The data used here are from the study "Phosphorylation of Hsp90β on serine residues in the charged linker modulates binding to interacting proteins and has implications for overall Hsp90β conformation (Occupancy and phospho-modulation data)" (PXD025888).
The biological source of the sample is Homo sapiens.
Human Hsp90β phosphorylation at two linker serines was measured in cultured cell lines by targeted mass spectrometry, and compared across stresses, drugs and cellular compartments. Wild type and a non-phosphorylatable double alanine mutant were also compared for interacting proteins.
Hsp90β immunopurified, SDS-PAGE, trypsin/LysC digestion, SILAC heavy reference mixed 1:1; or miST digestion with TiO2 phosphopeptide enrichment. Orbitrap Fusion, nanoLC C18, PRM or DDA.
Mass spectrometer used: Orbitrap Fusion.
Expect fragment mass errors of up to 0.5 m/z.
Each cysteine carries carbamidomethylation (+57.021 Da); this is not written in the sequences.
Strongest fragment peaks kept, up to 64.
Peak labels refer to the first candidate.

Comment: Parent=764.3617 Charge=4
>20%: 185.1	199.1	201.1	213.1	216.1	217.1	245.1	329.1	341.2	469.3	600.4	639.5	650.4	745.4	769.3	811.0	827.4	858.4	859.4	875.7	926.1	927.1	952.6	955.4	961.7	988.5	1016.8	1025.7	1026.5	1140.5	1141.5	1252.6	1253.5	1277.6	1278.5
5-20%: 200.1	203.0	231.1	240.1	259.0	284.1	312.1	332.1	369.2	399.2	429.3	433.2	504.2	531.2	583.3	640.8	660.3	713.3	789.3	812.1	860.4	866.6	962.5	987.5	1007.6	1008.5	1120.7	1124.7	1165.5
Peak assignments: 216.1 [b2+]; 639.5 [y11++]; 926.1 [y16++]; 811.0 [y14++]; 1277.6 [y11+]; 1140.5 [y10+]; 961.7 [y17++]; 1278.5 [y11+ iso1]; 329.1 [b3+]; 875.7 [y15++]; 827.4 [y7+]; 199.1 [b2-NH3+]; 600.4 [y5+]; 1026.5 [y9+]; 952.6 [y17-H2O++]; 858.4 [b8-H2O+]; 1141.5 [y10+ iso1]; 469.3 [y4+]; 341.2 [y3+]; 955.4 [y8+]; 1025.7 [y18++]; 745.4 [y13++]; 789.3 [b7+]; 660.3 [b6+]; 1124.7 [y20-H2O++]; 312.1 [b3-NH3+]; 1008.5 [y9-H2O+]; 713.3 [y6+]; 399.2 [b4-NH3+]; 531.2 [b5+]; 583.3 [y5-NH3+]
Proposed peptide: TNISDEESEQATEMLVHNAQNLMQSVK[Label:13C(6)15N(2)] 99%
Modified residues: a heavy SILAC label on K27
Chemical formula: C118[13C]6H204N34[15N]2O49S2
Calculated mass: 3053.4161 Da
Share of listed intensity explained: 58%
Bonds covered: 20 of 26
From protein: Vinculin (VCL, P18206)
Position in protein: 1077-1103
Taxon: Homo sapiens
Measured neutral mass: 3053.418 Da